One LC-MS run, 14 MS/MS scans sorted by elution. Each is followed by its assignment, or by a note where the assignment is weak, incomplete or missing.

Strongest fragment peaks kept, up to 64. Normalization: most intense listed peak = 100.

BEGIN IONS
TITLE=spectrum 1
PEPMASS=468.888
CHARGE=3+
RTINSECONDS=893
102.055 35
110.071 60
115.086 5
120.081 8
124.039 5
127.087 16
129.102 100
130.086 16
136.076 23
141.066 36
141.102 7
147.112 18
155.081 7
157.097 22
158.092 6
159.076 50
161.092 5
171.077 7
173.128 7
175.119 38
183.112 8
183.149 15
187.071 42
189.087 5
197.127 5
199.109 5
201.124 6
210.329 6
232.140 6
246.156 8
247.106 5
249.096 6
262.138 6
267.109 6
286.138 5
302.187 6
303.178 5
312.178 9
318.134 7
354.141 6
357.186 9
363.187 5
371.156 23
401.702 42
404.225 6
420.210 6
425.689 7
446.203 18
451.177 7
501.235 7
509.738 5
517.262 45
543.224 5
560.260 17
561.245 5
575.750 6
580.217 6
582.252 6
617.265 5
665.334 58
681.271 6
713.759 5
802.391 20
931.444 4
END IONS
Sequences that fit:
#1 GEVTSEHFNTAGR	0.99
Mods: none | Theoretical neutral mass: 1403.6430 Da | Bonds covered: 10 of 12 | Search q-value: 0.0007 | Order not fixed by the main ion series: G1-E2, F8-N9
Peak labels:
102.055,E immonium
110.071,H immonium
120.081,F immonium
158.092,y1-NH3
159.076,a2
175.119,y1
187.071,b2
232.140,y2
286.138,b3
303.178,y3
354.141,internal SEH
401.702,y7++
404.225,y4
501.235,y5-NH3
509.738,y9++
543.224,b10-NH3++
560.260,y10++
665.334,y6
802.391,y7
931.444,y8

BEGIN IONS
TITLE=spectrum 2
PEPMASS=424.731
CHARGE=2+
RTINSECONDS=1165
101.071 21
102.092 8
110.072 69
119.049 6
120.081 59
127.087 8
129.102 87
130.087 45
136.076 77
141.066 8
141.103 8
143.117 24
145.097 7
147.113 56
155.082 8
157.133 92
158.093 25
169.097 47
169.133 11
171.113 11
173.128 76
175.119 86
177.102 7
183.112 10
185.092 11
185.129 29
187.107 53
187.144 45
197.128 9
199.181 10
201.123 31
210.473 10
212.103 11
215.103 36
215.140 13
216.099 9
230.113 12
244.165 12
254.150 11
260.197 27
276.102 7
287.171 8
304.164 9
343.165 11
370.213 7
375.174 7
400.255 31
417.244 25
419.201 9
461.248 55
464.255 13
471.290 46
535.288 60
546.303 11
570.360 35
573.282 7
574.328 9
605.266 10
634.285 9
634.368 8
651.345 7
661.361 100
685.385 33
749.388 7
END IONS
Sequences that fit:
#1 VDVAGM[Oxidation]IK	0.99
Mods: oxidation on M6 | Theoretical neutral mass: 847.4473 Da | Bonds covered: 6 of 7 | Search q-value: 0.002 | Order not fixed by the main ion series: G5-M6
Peak labels:
129.102,y1-H2O
130.087,y1-NH3
147.113,y1
187.107,a2
215.103,b2
260.197,y2
400.255,y4-CH4SO
464.255,y4
471.290,y5-CH4SO
535.288,y5
570.360,y6-CH4SO
685.385,y7-CH4SO
749.388,y7

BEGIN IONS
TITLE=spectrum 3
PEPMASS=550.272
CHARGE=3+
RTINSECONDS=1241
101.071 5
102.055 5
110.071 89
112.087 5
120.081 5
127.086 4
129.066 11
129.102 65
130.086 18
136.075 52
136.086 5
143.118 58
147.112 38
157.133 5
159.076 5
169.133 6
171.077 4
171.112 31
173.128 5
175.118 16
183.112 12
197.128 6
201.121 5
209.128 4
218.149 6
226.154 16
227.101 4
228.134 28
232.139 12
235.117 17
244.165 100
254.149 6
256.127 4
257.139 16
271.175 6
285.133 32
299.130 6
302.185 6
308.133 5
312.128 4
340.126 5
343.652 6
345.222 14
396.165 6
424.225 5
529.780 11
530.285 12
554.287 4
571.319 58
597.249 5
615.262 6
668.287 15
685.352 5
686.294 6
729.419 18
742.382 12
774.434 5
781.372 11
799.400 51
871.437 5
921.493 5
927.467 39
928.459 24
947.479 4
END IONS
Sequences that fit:
#1 ENHPHALYSAGIDPK	0.90
Mods: none | Theoretical neutral mass: 1647.8005 Da | Bonds covered: 4 of 14 | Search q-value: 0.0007 | Order not fixed by the main ion series: E1-H5, L7-D13
Peak labels:
102.055,a1
110.071,H immonium
129.102,y1-H2O
130.086,y1-NH3
136.075,Y immonium
147.112,y1
226.154,y2-H2O
244.165,y2
299.130,b5-H2O++
308.133,b5++
343.652,b6++
597.249,b5-H2O
615.262,b5
668.287,b6-H2O
686.294,b6
781.372,b7-H2O

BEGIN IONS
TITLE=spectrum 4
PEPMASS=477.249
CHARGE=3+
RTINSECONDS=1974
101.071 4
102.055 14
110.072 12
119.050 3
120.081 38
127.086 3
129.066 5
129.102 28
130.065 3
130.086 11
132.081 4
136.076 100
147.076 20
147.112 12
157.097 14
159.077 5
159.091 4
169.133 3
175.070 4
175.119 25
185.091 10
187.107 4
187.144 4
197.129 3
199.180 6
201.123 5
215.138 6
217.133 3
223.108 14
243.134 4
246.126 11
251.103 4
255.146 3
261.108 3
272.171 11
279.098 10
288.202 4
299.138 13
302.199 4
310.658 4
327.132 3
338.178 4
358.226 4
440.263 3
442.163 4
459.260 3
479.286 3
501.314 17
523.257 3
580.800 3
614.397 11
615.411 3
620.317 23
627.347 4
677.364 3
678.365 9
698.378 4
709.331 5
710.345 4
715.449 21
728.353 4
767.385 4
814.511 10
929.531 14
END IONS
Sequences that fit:
#1 SSYYDVTITKPR	0.99
Mods: none | Theoretical neutral mass: 1428.7249 Da | Bonds covered: 8 of 11 | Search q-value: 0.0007 | Order not fixed by the main ion series: T9-K10
Peak labels:
136.076,Y immonium
147.076,a2
175.070,b2
175.119,y1
255.146,y2-NH3
272.171,y2
358.226,y6++
442.163,internal YYD
501.314,y4
614.397,y5
715.449,y6
814.511,y7
929.531,y8

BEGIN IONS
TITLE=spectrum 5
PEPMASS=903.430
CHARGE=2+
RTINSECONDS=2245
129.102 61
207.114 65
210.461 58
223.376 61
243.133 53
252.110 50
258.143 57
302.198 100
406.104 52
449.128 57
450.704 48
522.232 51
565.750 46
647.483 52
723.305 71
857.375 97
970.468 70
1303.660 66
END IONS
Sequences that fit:
#1 LESFNHELLNSSC[Carbamidomethyl]QK	0.90
Mods: carbamidomethylation on C13 | Theoretical neutral mass: 1804.8414 Da | Bonds covered: 5 of 14 | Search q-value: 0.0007 | Order not fixed by the main ion series: L1-E2, S3-E7, N10-S11, S12-K15
Peak labels:
129.102,y1-H2O
243.133,b2
258.143,y2-NH3
522.232,y4
723.305,y6
857.375,b7
970.468,b8

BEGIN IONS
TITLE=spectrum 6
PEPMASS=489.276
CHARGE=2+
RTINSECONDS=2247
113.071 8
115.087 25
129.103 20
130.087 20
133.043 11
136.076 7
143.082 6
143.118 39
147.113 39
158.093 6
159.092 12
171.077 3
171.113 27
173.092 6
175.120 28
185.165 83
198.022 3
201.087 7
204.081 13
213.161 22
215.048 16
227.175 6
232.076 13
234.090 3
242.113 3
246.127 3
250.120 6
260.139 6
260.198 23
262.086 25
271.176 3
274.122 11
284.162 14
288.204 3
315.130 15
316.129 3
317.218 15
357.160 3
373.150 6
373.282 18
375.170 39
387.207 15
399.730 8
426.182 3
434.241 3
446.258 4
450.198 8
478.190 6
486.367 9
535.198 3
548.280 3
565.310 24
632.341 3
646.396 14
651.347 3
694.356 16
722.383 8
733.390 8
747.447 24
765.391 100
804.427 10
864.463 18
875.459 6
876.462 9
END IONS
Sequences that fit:
#1 LVAENYLR	0.99
Mods: none | Theoretical neutral mass: 976.5342 Da | Bonds covered: 6 of 7 | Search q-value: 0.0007 | Order not fixed by the main ion series: N5-Y6
Peak labels:
136.076,Y immonium
158.093,y1-NH3
175.120,y1
185.165,a2
213.161,b2
271.176,y2-NH3
288.204,y2
315.130,internal AEN
434.241,y3-NH3
548.280,y4-NH3
565.310,y4
694.356,y5
765.391,y6
864.463,y7
Another precursor seems to contribute: VAATWEGIK, 2+, precursor 487.77. Ions: y1 147.113, b2 171.113, y2 260.198, y3 317.218, y5 632.341, y6 733.390, y7 804.427

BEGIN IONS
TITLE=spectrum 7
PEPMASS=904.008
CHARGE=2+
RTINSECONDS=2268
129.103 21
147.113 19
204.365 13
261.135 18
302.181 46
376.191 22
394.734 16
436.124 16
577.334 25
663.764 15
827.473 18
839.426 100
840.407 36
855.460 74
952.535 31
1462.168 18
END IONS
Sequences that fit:
#1 RAEAALTAAPPVNSPTLK	0.60
#2 something else	0.40
Peak labels:
129.103,y1-H2O
147.113,y1
827.473,a9
855.460,b9
952.535,b10

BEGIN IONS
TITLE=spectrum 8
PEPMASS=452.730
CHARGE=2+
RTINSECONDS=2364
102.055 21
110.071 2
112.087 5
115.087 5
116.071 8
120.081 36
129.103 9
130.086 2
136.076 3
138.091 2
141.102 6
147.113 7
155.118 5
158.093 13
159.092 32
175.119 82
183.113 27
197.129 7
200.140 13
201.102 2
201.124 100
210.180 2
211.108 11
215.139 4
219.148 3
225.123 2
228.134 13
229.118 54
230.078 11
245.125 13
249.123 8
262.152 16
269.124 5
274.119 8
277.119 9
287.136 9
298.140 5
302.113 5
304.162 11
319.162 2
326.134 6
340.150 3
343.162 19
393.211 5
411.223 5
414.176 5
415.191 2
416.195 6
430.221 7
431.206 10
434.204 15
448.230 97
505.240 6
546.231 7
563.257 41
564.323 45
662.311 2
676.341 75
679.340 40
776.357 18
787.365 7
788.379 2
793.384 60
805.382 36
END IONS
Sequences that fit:
#1 VEIDWSR	0.99
Mods: none | Theoretical neutral mass: 903.4450 Da | Bonds covered: 6 of 6 | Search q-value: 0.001 | Order not fixed by the main ion series: none
Peak labels:
102.055,E immonium
112.087,R-NH3 immonium
158.093,y1-NH3
159.092,W immonium
175.119,y1
201.124,a2
211.108,b2-H2O
229.118,b2
245.125,y2-NH3
262.152,y2
274.119,internal WS
302.113,internal DW
430.221,y3-H2O
431.206,y3-NH3
448.230,y3
546.231,y4-NH3
563.257,y4
676.341,y5
805.382,y6

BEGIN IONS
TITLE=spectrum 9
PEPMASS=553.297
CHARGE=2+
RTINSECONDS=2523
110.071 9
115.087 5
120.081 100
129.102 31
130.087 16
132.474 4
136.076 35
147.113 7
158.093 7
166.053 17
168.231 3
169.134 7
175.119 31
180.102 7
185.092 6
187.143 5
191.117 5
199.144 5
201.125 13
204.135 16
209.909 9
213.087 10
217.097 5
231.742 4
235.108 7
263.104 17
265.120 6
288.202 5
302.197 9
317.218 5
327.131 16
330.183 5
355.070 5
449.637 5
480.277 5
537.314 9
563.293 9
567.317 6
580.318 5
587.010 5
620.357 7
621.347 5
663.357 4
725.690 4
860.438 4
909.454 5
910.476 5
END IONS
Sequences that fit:
#1 VPDNLSYLGK	0.99
Mods: none | Theoretical neutral mass: 1104.5815 Da | Bonds covered: 6 of 9 | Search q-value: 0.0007 | Order not fixed by the main ion series: V1-P2, D3-L5
Peak labels:
129.102,y1-H2O
130.087,y1-NH3
136.076,Y immonium
147.113,y1
169.134,a2
204.135,y2
317.218,y3
327.131,internal PDN
480.277,y4
567.317,y5
909.454,y8

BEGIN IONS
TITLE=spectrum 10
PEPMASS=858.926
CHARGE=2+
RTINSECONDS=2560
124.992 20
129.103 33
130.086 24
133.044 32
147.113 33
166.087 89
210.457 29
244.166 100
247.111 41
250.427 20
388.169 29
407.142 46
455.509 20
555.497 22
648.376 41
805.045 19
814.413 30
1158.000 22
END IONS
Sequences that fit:
#1 VM[Oxidation]C[Carbamidomethyl]LNVAVGNVGQDPK	0.90
Mods: oxidation on M2 and carbamidomethylation on C3 | Theoretical neutral mass: 1715.8335 Da | Bonds covered: 5 of 15 | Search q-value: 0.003 | Order not fixed by the main ion series: V1-M2, L4-V8, G9-D14
Peak labels:
129.103,y1-H2O
130.086,y1-NH3
133.044,C(cam) immonium
147.113,y1
244.166,y2
247.111,b2
407.142,b3
814.413,y8

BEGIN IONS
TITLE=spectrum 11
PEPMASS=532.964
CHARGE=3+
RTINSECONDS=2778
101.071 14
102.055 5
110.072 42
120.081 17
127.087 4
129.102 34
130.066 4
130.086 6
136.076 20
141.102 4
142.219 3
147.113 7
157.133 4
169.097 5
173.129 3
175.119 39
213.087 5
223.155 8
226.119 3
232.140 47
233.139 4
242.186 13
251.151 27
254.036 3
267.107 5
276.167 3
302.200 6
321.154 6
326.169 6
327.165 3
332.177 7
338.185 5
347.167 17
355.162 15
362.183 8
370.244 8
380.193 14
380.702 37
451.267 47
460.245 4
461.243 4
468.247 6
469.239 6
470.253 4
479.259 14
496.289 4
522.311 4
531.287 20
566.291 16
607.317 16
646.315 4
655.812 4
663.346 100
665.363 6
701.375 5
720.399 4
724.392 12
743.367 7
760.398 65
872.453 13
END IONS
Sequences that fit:
#1 LKQPAGELPPDLYR	0.99
Mods: none | Theoretical neutral mass: 1595.8671 Da | Bonds covered: 9 of 13 | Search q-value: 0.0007 | Order not fixed by the main ion series: L1-K2, P4-E7
Peak labels:
101.071,Q immonium
102.055,E immonium
136.076,Y immonium
141.102,internal PA-CO
169.097,internal PA
175.119,y1
213.087,internal PD
226.119,internal QP
242.186,b2
321.154,y2-NH3
326.169,internal PDL
332.177,y5++
338.185,y2
355.162,internal PAGE
370.244,b3
380.702,y6++
451.267,y3
468.247,internal PAGEL
566.291,y4
646.315,y5-NH3
663.346,y5
724.392,b7
743.367,y6-NH3
760.398,y6

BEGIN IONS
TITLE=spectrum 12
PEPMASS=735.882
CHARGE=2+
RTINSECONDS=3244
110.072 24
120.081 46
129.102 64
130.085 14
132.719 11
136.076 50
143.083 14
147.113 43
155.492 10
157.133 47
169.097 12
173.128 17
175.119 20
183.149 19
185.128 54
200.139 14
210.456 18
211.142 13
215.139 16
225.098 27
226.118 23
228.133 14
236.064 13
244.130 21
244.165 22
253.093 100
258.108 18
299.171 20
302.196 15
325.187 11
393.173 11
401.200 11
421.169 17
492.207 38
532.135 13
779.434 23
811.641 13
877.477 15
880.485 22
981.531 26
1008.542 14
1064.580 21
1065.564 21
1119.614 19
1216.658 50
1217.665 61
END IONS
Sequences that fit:
#1 AATVM[Oxidation]TTTAATLFR	0.90
Mods: oxidation on M5 | Theoretical neutral mass: 1469.7548 Da | Bonds covered: 6 of 13 | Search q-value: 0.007 | Order not fixed by the main ion series: V4-M5, T8-F13
Peak labels:
120.081,F immonium
143.083,b2
175.119,y1
226.118,b3-H2O
244.130,b3
325.187,b4-H2O
779.434,y7
880.485,y8
981.531,y9

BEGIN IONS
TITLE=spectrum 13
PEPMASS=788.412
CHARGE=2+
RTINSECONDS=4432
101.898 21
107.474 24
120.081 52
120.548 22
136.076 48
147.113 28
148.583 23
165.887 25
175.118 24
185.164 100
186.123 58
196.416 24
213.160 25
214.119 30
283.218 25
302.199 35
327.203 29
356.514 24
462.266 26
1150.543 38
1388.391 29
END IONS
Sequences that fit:
#1 IVNVSSEAWQFAPK	0.90
Mods: none | Theoretical neutral mass: 1574.8093 Da | Bonds covered: 5 of 13 | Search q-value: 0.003 | Order not fixed by the main ion series: I1-V2, S5-Q10, F11-P13
Peak labels:
120.081,F immonium
147.113,y1
185.164,a2
186.123,internal VN-CO
213.160,b2
214.119,internal VN
327.203,b3
462.266,y4
1150.543,y10

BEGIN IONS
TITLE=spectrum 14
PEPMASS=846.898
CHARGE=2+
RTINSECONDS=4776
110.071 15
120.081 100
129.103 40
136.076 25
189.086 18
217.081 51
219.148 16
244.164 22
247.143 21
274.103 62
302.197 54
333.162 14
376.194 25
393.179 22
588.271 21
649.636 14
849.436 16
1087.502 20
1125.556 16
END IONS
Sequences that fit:
#1 SEGFFFEFDASGKPK	0.90
Mods: none | Theoretical neutral mass: 1691.7831 Da | Bonds covered: 5 of 14 | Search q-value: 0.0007 | Order not fixed by the main ion series: S1-E2, F6-E7, F8-K13, P14-K15
Peak labels:
120.081,F immonium
129.103,y1-H2O
189.086,a2
217.081,b2
244.164,y2
274.103,b3
849.436,y8
1125.556,y10

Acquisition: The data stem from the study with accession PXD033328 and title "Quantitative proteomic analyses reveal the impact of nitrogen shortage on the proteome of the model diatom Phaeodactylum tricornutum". The sample was obtained from Phaeodactylum tricornutum. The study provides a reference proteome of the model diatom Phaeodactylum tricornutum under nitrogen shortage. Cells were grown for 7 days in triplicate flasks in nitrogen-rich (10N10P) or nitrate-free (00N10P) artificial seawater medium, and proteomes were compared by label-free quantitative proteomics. 20 µg protein stacked in NuPAGE gel, in-gel trypsin digestion, tip-based strong cation exchange into 4 fractions, C18 desalting; nanoLC (Reprosil C18, 140 min gradient) on Q Exactive HF, data-dependent MS/MS. The sample: strain: Pt1 CCMP2561; material: cells; time: 7 days. Proteolysis was carried out with trypsin. Instrument = Q Exactive HF; fragmentation = HCD.